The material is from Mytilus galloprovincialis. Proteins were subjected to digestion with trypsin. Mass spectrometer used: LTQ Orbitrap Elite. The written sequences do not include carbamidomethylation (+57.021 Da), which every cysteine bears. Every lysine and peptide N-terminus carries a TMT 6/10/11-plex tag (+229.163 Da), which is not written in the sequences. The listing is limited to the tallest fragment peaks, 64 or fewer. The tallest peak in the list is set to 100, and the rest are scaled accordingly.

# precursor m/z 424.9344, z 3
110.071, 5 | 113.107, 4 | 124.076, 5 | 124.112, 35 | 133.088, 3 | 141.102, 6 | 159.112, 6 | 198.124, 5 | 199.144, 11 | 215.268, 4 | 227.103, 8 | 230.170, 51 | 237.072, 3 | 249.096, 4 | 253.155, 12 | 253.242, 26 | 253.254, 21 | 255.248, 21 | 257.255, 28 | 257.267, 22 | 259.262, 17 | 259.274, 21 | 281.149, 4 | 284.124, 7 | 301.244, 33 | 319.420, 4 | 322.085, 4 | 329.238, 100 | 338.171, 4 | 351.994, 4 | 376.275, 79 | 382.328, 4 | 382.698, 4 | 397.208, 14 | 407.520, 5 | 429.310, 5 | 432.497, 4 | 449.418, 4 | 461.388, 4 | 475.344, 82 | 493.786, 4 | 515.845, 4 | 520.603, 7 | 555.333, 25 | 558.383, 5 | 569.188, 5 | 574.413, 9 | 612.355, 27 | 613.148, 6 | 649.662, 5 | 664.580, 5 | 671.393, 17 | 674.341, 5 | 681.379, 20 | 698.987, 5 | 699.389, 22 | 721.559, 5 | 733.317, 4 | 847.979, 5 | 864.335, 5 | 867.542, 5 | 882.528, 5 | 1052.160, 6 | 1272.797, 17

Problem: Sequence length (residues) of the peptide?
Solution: Its length is 8 residues.

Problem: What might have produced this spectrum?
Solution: VPEGSVVK (secure)

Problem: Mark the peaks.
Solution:
- 199.144: VV internal
- 227.103: PE internal
- 230.170: intact tag
- 284.124: PEG internal
- 301.244: a1
- 329.238: b1
- 376.275: y1
- 475.344: y2
- 555.333: b3
- 574.413: y3
- 612.355: b4
- 671.393: a5
- 681.379: b5-H2O
- 699.389: b5
- 1272.797: precursor

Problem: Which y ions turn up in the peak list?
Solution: y1, y2 and y3.

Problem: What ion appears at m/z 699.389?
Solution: m/z 699.389, ion b5, the first 5 residues (VPEGS), charge 1+.